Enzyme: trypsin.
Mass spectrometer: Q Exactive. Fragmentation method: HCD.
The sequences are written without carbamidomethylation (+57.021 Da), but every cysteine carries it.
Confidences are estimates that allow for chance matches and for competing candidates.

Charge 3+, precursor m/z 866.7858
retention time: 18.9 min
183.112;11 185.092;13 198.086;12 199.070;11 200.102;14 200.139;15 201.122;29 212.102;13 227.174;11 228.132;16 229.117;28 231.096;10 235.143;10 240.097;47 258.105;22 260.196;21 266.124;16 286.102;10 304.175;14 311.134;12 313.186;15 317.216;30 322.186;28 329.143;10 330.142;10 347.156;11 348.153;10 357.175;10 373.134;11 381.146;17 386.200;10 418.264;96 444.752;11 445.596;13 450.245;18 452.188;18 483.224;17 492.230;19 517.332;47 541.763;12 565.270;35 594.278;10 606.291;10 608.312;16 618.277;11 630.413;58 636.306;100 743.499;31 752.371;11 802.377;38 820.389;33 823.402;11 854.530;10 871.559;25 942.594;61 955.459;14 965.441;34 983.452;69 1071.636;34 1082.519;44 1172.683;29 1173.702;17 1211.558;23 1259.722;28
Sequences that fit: unidentified
Measured neutral mass: 2597.336 Da